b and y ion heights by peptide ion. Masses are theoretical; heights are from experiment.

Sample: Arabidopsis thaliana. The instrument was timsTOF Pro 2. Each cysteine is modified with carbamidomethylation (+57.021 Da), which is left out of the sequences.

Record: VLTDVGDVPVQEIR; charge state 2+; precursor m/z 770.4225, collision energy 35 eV
314.207 Th / 60 = b3
429.234 Th / 86 = b4
528.303 Th / 100 = b5
545.304 Th / 39 = y4
585.324 Th / 17 = b6
700.351 Th / 88 = b7
741.425 Th / 83 = y6
799.420 Th / 32 = b8
840.494 Th / 57 = y7
955.521 Th / 68 = y8
1012.542 Th / 59 = y9
1111.611 Th / 20 = y10
1327.685 Th / 25 = y12

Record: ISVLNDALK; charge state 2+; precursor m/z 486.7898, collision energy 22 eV
260.197 Th / 36 = y2
560.304 Th / 23 = y5
673.388 Th / 83 = y6
713.383 Th / 49 = b7
772.456 Th / 61 = y7
859.488 Th / 100 = y8

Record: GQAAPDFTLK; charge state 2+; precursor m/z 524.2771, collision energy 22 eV
257.124 Th / 37 = b3
361.245 Th / 74 = y3
508.313 Th / 39 = y4
623.340 Th / 56 = y5
720.393 Th / 100 = y6
791.430 Th / 62 = y7
862.467 Th / 37 = y8

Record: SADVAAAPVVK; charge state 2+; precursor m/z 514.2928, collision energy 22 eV
274.103 Th / 62 = b3
373.172 Th / 69 = b4
442.302 Th / 72 = y4
444.209 Th / 37 = b5
513.340 Th / 43 = y5
515.246 Th / 11 = b6
584.377 Th / 100 = y6
586.283 Th / 54 = b7
655.414 Th / 70 = y7
754.482 Th / 22 = y8
869.509 Th / 42 = y9
881.473 Th / 43 = b10
940.546 Th / 60 = y10